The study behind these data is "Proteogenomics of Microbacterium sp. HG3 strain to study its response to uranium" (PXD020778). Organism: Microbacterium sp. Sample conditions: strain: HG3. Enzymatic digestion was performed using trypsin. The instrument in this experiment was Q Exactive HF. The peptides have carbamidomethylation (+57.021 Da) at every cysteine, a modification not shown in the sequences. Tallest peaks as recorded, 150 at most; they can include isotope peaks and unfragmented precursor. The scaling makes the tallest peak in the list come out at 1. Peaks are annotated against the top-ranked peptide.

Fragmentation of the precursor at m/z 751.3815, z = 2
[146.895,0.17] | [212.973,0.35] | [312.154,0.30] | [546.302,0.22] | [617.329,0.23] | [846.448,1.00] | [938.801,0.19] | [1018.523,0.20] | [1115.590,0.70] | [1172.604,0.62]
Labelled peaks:
312.154	b3-H2O
546.302	y5
617.329	y6
846.448	y8
1018.523	y10
1115.590	y11
1172.604	y12
Proposed sequence: DTLGPTATQAGSLNR (prob. 90%)
PTMs: none | Molecular formula: C61H104N20O24 | Precursor mass error: -3.2 ppm | Cleavages seen: 6 of 14 | From protein: Alanine--tRNA ligase (alaS, A0AAD3X4U3) | Measured neutral mass: 1500.748 Da | Residues the ladder does not order: D1-L3, T6-A7, T8-Q9, G11-R15